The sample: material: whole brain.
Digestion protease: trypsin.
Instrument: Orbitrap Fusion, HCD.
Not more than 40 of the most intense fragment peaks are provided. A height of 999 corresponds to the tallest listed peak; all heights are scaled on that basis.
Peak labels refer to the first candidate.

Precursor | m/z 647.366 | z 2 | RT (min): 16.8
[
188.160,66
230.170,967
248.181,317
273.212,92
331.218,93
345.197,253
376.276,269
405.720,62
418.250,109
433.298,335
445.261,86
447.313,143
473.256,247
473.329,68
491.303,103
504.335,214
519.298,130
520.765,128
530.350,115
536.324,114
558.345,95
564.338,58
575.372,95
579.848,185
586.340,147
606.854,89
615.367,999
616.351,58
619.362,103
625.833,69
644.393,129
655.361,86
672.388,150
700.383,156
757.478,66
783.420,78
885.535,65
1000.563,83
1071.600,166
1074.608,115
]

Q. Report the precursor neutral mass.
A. Mass (neutral) 1292.717 Da, computed as (m/z − 1.00728) × 2.

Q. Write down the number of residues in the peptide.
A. Peptide length = 7 residues.

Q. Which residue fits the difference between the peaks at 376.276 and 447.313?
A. Measured gap 71.037 versus residue mass 71.037: a match to alanine (A).

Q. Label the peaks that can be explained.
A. y1 at 376.276 | y2 at 447.313 | b1 at 345.197 | b2 at 473.256 | b3 at 586.340 | b4 at 700.383 | y3-CH4SO at 530.350 | y4-CH4SO at 644.393 | y5-CH4SO at 757.478 | y6-CH4SO at 885.535 | b5-CH4SO at 783.420 | a2 at 445.261 | a3 at 558.345 | a4 at 672.388 | parent-CH4SO++ at 615.367 | whole tag at 230.170

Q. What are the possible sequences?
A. (tmt)-DQLNM(ox)AK(tmt)
Confidence: 0.99
Runners-up: n/a

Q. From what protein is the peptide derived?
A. Phosphatidylinositol 4,5-bisphosphate 5-phosphatase A (Inpp5j, Q9JMC1), residues 627 to 633.

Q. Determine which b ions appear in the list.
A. b1, b2, b3 and b4.